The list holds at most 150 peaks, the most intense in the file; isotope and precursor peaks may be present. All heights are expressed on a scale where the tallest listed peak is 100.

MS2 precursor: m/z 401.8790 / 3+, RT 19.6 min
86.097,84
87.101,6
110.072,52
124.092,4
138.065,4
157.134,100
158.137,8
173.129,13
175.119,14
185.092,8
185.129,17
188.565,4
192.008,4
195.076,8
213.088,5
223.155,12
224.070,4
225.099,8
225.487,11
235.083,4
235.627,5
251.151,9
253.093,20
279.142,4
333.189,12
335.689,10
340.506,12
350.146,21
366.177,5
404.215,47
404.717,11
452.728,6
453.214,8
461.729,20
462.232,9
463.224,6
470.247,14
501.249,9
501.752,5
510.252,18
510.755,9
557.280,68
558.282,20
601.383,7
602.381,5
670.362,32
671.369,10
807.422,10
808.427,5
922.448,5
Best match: AIPDHISHGTR
Confidence: very high
Could also be: -
Calculated mass: 1202.6156 Da; Precursor error: -0.4 ppm; Cleavages seen: 8 of 10; Measured neutral mass: 1202.615 Da; Residues whose order the peaks leave open: A1-I2, G9-T10
Assigned peaks:
* 175.12 = y1
* 333.19 = y3
* 470.25 = y4
* 235.63 = y4 2+
* 557.28 = y5
* 279.14 = y5 2+
* 670.36 = y6
* 335.69 = y6 2+
* 807.42 = y7
* 404.22 = y7 2+
* 922.45 = y8
* 461.73 = y8 2+
* 510.25 = y9 2+
* 340.51 = y9 3+
* 185.13 = b2
* 452.73 = y8-H2O 2+
* 501.25 = y9-H2O 2+
* 157.13 = a2
* 185.09 = int. PD-CO
* 213.09 = int. PD
* 223.16 = int. HI-CO
* 225.10 = int. SH
* 251.15 = int. HI
* 253.09 = int. DH
* 350.15 = int. PDH
* 366.18 = int. DHI
* 86.10 = imm. L/I
* 110.07 = imm. H
* 87.10 = imm. L/I 13C
* 158.14 = a2 13C
* 404.72 = y7 2+ 13C
* 462.23 = y8 2+ 13C
* 501.75 = y9-H2O 2+ 13C
* 510.76 = y9 2+ 13C
* 558.28 = y5 13C
* 671.37 = y6 13C
* 808.43 = y7 13C

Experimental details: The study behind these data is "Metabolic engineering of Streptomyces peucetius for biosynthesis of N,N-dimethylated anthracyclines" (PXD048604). The biological material was derived from Streptomyces peucetius subsp. caesius. For digestion, trypsin was used. Measured on Q Exactive HF (HCD).